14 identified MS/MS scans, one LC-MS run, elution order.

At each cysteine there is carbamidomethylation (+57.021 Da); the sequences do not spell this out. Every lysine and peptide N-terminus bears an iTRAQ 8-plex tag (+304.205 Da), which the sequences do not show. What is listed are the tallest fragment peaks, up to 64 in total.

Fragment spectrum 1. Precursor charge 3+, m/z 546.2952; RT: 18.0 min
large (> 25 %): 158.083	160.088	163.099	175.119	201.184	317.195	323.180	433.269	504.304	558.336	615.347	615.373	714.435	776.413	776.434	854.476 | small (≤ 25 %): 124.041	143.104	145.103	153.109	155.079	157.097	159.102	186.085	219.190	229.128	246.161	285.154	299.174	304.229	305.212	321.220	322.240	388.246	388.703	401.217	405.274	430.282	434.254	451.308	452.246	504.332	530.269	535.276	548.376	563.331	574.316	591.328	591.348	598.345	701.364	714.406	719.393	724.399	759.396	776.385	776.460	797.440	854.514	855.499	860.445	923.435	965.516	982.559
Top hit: QASQGM[Oxidation]VGQLAAR - 99%
Mods: oxidation on M6 | Elemental formula: C60[13C]7H117N22[15N]O22S | Matched intensity: 37% | Cleavages seen: 12 of 12 | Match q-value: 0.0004
Labelled peaks: 433.269 = b1, 615.347 = y6, 504.304 = b2, 714.435 = y7, 175.119 = y1, 776.413 = b5, 317.195 = y3, 558.336 = y5, 305.212 = whole tag, 430.282 = y4, 719.393 = b4, 591.348 = b3, 405.274 = a1, 159.102 = y3^2, 759.396 = b5-NH3, 246.161 = y2, 229.128 = y2-NH3, 574.316 = b3-NH3, 285.154 = int(VGQ)

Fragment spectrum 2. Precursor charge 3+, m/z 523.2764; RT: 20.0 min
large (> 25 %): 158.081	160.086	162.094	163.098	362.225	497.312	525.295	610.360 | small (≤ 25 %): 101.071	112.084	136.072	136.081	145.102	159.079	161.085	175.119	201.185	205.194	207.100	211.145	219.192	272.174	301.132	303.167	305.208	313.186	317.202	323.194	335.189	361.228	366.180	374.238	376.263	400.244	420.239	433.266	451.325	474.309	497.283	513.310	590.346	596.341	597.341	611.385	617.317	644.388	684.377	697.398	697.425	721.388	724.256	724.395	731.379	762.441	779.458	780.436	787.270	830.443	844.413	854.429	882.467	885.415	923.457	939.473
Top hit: GYAQM[Oxidation]SPIQPR - 99%
Mods: oxidation on M5 | Elemental formula: C61[13C]7H110N19[15N]O20S | Matched intensity: 19% | Cleavages seen: 8 of 10 | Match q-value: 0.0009
Labelled peaks: 610.360 = y5, 525.295 = b2, 497.312 = a2, 697.398 = y6, 175.119 = y1, 272.174 = y2, 724.395 = b4, 101.071 = immonium Q, 513.310 = y4, 596.341 = b3, 780.436 = y7-CH4SO

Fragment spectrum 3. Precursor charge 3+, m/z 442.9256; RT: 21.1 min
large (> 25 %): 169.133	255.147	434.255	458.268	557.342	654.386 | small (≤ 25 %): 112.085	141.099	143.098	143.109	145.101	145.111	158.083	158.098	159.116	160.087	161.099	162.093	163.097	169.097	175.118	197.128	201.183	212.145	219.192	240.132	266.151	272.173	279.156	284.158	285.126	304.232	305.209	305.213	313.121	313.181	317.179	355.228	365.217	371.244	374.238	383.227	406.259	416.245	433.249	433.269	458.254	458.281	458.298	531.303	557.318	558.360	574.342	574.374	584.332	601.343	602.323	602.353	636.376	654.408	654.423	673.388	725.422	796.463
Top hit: EPAAPVSVPR - 99%
Mods: only the fixed ones | Elemental formula: C52[13C]7H99N16[15N]O17 | Matched intensity: 70% | Cleavages seen: 9 of 9 | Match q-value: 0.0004
Labelled peaks: 434.255 = b1, 458.268 = y4, 654.386 = y6, 255.147 = y2-NH3, 557.342 = y5, 169.133 = int(PV-CO), 272.173 = y2, 175.118 = y1, 602.353 = b3, 266.151 = int(PVS-H2O), 284.158 = int(PVS), 169.097 = int(PA), 197.128 = int(PV), 406.259 = a1, 531.303 = b2, 305.213 = whole tag, 574.342 = a3, 725.422 = y7, 673.388 = b4, 371.244 = y3, 240.132 = int(PAA), 636.376 = y6-H2O, 796.463 = y8, 383.227 = int(PVSV), 584.332 = b3-H2O

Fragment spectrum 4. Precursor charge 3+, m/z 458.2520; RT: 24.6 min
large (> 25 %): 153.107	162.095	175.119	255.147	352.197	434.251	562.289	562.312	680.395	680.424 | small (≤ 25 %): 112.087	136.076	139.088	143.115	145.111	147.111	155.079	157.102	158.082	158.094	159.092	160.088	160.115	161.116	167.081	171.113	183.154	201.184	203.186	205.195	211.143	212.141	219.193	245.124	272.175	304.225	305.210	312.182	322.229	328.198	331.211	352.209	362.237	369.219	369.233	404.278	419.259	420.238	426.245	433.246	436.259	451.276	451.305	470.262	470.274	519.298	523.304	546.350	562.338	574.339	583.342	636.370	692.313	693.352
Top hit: EQMPLTPPR - 99%
Mods: only the fixed ones | Elemental formula: C53[13C]7H101N16[15N]O17S | Matched intensity: 34% | Cleavages seen: 7 of 8 | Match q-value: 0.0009
Labelled peaks: 434.251 = b1, 175.119 = y1, 562.312 = b2, 352.197 = y3-NH3, 255.147 = y2-NH3, 158.094 = y1-NH3, 369.219 = y3, 272.175 = y2, 112.087 = immonium R-NH3, 305.210 = whole tag, 470.274 = y4, 470.262 = y8^2, 693.352 = b3

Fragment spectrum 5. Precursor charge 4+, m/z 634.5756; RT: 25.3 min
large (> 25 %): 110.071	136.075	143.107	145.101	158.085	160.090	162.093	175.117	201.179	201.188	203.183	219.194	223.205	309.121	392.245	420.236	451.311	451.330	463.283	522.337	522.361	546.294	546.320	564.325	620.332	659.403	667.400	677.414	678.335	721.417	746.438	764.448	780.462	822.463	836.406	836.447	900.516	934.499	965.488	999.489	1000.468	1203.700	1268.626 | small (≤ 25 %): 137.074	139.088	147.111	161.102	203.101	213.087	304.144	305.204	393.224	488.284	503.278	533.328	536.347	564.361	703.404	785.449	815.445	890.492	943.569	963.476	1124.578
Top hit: SATLSSTESAASETQEEAK - 90%
Mods: only the fixed ones | Elemental formula: C90[13C]14H175N27[15N]2O43 | Matched intensity: 25% | Cleavages seen: 7 of 18 | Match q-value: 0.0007
Labelled peaks: 451.311 = y1, 522.361 = y2, 564.325 = b3, 677.414 = b4, 546.320 = b3-H2O, 764.448 = b5, 746.438 = b5-H2O, 934.499 = b7-H2O, 392.245 = b1, 659.403 = b4-H2O, 463.283 = b2, 890.492 = y5-H2O

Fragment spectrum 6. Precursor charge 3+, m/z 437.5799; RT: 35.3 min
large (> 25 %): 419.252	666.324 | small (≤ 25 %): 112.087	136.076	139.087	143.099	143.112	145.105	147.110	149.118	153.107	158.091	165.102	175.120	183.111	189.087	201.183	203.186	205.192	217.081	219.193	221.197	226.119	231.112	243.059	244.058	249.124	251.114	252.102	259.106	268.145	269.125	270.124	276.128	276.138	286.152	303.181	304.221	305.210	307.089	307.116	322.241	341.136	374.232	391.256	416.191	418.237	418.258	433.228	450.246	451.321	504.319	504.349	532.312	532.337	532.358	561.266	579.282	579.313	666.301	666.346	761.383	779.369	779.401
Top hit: NILSEFQR - 99%
Mods: only the fixed ones | Elemental formula: C51[13C]7H95N16[15N]O17 | Matched intensity: 57% | Cleavages seen: 7 of 7 | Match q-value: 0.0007
Labelled peaks: 419.252 = b1, 666.324 = y5, 504.349 = a2, 532.337 = b2, 175.120 = y1, 450.246 = y3, 286.152 = y2-NH3, 217.081 = int(SE), 391.256 = a1, 579.282 = y4, 189.087 = int(SE-CO), 779.401 = y6, 158.091 = y1-NH3, 303.181 = y2, 305.210 = whole tag, 112.087 = immonium R-NH3, 761.383 = y6-H2O

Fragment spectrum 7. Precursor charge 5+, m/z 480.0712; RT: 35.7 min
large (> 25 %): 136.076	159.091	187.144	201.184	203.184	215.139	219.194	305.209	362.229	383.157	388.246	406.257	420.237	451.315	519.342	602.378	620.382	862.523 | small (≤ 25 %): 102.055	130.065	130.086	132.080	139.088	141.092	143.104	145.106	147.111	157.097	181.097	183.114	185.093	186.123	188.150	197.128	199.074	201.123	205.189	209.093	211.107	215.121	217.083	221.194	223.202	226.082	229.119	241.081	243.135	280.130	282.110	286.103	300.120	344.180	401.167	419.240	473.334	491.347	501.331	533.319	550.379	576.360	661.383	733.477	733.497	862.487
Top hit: TITLEVEPSDTIENVK - 90%
Mods: only the fixed ones | Elemental formula: C91[13C]14H178N24[15N]2O36 | Matched intensity: 35% | Cleavages seen: 7 of 15 | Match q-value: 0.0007
Labelled peaks: 451.315 = y1, 406.257 = b1, 602.378 = b3-H2O, 305.209 = whole tag, 620.382 = b3, 519.342 = b2, 862.523 = b5, 401.167 = int(PSDT), 102.055 = immonium E, 501.331 = b2-H2O, 733.477 = b4, 491.347 = a2, 550.379 = y2, 344.180 = int(TLE)

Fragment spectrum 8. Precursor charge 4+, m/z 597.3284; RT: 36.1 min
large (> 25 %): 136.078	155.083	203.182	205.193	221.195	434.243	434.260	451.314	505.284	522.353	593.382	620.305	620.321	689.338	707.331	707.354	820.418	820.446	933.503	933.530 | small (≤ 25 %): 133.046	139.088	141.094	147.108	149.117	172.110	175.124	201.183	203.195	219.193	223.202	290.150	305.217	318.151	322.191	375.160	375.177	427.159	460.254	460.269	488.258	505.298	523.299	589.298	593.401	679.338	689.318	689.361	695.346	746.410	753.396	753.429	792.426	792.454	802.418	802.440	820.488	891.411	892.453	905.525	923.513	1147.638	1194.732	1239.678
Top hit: EANSIIITPGYGLCAAK - 90%
Mods: only the fixed ones | Elemental formula: C92[13C]14H176N26[15N]2O31S | Matched intensity: 25% | Cleavages seen: 7 of 16 | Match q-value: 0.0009
Labelled peaks: 451.314 = y1, 522.353 = y2, 434.260 = b1, 689.338 = b4-NH3, 136.078 = immonium Y, 753.429 = y4, 488.258 = int(PGYGL), 593.401 = y3, 305.217 = whole tag, 923.513 = y6, 802.418 = b5-NH3, 505.298 = b2

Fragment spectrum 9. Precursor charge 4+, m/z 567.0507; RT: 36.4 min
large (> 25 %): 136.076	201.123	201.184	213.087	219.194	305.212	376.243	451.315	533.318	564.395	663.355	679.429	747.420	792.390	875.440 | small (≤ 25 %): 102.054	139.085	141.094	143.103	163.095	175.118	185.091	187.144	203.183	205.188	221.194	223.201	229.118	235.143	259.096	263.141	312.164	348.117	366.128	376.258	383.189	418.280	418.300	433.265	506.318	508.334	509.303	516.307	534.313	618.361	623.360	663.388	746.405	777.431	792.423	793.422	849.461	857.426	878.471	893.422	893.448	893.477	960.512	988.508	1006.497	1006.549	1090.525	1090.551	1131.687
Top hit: LDVDMPDVAVEGPDGK - 99%
Mods: only the fixed ones | Elemental formula: C84[13C]14H161N23[15N]2O33S | Matched intensity: 28% | Cleavages seen: 9 of 15 | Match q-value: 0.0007
Labelled peaks: 451.315 = y1, 533.318 = b2, 747.420 = b4, 305.212 = whole tag, 988.508 = y7-NH3, 1090.551 = b7, 418.300 = b1, 383.189 = int(PDVA), 623.360 = y3, 777.431 = y5, 102.054 = immonium E, 508.334 = y2, 878.471 = b5

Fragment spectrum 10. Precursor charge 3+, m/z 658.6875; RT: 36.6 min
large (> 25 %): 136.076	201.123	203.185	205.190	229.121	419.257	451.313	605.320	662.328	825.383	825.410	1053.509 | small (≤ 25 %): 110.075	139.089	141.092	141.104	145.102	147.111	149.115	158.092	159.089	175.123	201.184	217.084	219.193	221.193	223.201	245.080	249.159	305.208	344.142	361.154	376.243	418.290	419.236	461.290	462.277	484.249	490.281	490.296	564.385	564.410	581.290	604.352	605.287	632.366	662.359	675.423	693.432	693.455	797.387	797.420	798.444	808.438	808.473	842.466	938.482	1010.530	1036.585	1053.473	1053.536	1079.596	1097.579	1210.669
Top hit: NADGYIDLDELK - 99%
Mods: only the fixed ones | Elemental formula: C73[13C]14H140N20[15N]2O29 | Matched intensity: 33% | Cleavages seen: 10 of 11 | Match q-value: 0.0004
Labelled peaks: 451.313 = y1, 605.320 = b3, 825.410 = b5, 136.076 = immonium Y, 419.257 = b1, 1053.509 = b7, 564.410 = y2, 490.296 = b2, 461.290 = y5^2, 808.473 = y4, 1036.585 = y6, 938.482 = b6, 693.455 = y3, 675.423 = y3-H2O

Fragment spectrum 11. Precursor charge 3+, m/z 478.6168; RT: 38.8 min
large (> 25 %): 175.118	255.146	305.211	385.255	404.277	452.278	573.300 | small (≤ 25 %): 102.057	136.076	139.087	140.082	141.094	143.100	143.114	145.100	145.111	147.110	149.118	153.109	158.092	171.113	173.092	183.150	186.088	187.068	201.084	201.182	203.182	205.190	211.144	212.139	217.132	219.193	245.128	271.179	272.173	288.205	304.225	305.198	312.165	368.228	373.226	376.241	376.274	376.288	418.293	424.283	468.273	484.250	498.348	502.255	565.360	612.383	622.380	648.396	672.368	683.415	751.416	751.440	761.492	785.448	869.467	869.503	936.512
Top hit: FLGEANIPLR - 99%
Mods: only the fixed ones | Elemental formula: C59[13C]7H108N17[15N]O17 | Matched intensity: 38% | Cleavages seen: 9 of 9 | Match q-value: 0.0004
Labelled peaks: 452.278 = b1, 385.255 = y3, 175.118 = y1, 305.211 = whole tag, 368.228 = y3-NH3, 612.383 = y5, 622.380 = b3, 424.283 = a1, 683.415 = y6, 565.360 = b2, 158.092 = y1-NH3, 271.179 = y2-NH3, 288.205 = y2, 498.348 = y4, 751.440 = b4, 869.467 = y8, 936.512 = b6

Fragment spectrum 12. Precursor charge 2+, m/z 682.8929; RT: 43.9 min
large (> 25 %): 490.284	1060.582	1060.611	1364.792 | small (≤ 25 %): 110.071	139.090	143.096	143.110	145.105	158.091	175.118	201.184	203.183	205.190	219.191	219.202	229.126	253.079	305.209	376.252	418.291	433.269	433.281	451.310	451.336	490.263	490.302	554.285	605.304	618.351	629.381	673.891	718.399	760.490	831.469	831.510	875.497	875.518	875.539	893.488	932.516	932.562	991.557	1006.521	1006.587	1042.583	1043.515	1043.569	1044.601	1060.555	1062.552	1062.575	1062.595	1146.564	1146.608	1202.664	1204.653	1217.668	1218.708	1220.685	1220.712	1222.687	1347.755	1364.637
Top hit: QTLLDMIAR - 99%
Mods: only the fixed ones | Elemental formula: C52[13C]7H105N16[15N]O17S | Matched intensity: 32% | Cleavages seen: 6 of 8 | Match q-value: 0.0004
Labelled peaks: 1364.792 = precursor, 490.284 = y4, 932.516 = y8, 175.118 = y1, 433.269 = b1, 718.399 = y6, 229.126 = y2-NH3, 875.518 = b5, 831.469 = y7, 605.304 = y5, 760.490 = b4, 629.381 = b3-H2O, 673.891 = precursor-H2O^2, 158.091 = y1-NH3

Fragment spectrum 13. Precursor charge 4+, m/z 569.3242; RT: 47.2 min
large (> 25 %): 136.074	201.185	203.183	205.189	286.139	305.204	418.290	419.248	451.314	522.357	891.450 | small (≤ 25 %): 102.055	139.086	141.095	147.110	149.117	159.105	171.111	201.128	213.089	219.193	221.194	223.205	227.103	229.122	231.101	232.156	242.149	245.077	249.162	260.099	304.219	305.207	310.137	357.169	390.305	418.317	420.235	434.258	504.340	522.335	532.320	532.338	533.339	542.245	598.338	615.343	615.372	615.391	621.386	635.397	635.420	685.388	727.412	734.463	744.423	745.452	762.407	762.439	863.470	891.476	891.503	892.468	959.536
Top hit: LPETVDLGALYLSM[Oxidation]K - 90%
Mods: oxidation on M14 | Elemental formula: C89[13C]14H172N22[15N]2O30S | Matched intensity: 28% | Cleavages seen: 5 of 14 | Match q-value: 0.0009
Labelled peaks: 418.290 = b1, 451.314 = y1, 136.074 = immonium Y, 286.139 = int(DLG), 621.386 = y3-CH4SO, 390.305 = a1, 745.452 = b4, 542.245 = int(PETVD), 102.055 = immonium E, 685.388 = y3, 959.536 = b6, 242.149 = int(LGA)

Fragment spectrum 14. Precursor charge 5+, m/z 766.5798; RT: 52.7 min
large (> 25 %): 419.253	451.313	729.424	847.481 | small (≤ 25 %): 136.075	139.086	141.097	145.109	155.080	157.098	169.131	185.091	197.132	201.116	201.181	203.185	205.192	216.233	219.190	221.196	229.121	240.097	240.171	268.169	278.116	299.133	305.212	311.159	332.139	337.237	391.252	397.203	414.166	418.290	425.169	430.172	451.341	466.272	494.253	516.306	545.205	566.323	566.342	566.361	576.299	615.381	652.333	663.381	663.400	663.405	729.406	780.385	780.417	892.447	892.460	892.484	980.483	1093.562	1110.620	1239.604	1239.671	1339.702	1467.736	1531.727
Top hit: NPVNYFAEVEQMAFDPSNMPPGIEPSPDK - 90%
Mods: only the fixed ones | Elemental formula: C157[13C]14H258N40[15N]2O53S2 | Matched intensity: 39% | Cleavages seen: 10 of 28 | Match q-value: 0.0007
Labelled peaks: 419.253 = b1, 451.313 = y1, 847.481 = y5, 729.424 = b4, 892.484 = b5, 136.075 = immonium Y, 305.212 = whole tag, 299.133 = int(PSN), 663.400 = y3, 615.381 = b3, 430.172 = int(PSNM), 1093.562 = b7-NH3, 1467.736 = b10, 516.306 = b2, 566.342 = y2

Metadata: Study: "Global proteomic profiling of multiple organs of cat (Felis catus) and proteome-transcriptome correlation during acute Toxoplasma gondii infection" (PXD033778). Organism of origin: Felis catus. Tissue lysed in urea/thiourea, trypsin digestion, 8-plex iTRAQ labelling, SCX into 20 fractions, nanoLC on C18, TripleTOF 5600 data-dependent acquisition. Sample conditions: time: 7 days post-infection. Cleaved with trypsin. Spectra from TripleTOF 5600.